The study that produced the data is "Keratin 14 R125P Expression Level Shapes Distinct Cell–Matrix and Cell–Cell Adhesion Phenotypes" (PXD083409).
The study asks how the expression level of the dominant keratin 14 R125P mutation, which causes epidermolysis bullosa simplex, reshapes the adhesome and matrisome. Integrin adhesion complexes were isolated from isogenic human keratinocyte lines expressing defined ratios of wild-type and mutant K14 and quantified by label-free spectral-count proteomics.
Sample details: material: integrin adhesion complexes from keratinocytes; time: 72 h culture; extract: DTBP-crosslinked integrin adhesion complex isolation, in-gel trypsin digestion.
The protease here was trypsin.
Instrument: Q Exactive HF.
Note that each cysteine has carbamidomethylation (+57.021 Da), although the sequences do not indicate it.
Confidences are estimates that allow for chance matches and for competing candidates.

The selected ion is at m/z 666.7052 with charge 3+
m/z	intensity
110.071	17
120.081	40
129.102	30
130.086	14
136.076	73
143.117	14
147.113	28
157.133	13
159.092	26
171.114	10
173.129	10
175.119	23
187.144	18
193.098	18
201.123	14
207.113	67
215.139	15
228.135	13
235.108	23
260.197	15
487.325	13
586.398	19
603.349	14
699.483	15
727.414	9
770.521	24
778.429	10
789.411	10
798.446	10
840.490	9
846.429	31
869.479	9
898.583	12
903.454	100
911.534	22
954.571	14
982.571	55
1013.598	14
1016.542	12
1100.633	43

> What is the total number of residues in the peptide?
It contains 19 residues.

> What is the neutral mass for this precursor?
1997.094 Da; that is (m/z − 1.00728) times 3.

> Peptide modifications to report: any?
Modifications to report: none.

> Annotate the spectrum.
y1	175.119
b2	228.135
y5	603.349
b6	727.414
y7	789.411
b7	840.490
y8	846.429
y9	903.454
b8	911.534
a9	954.571
b9	982.571
y10	1016.542

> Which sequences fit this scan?
LNRLETLAAIGGGELESVR
Probability: 99%

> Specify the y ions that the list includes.
y1, y5, y7, y8, y9 and y10.